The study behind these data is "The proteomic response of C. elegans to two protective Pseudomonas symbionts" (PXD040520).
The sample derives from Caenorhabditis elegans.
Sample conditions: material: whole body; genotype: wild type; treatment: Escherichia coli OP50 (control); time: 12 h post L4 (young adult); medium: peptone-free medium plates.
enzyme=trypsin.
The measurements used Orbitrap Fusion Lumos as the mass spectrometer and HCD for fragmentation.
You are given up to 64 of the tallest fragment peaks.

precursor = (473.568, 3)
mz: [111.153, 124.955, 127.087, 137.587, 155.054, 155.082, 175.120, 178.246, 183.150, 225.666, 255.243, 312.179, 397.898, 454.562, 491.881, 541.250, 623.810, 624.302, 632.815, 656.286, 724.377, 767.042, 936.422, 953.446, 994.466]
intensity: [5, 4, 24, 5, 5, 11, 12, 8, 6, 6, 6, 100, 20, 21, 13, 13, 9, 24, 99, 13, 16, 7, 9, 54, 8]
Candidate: GPGGRPLQDGGDHR - high, 90%
PTMs: none
Formula: C57H91N23O20
Calculated monoisotopic mass: 1417.6811 Da
Cleavages seen: 6 of 13
Protein match: Probable splicing factor, arginine/serine-rich 3 (rsp-3, Q9NEW6)
Location: 88-101
Taxon: Caenorhabditis elegans
Stretches of unproven order: G3-R5, P6-D9, G10-D12
Annotation: 127.087 -> a2, 155.082 -> b2, 175.120 -> y1, 312.179 -> y2, 454.562 -> y13+++, 541.250 -> y5, 623.810 -> y12-H2O++, 624.302 -> y12-NH3++, 632.815 -> y12++, 994.466 -> y9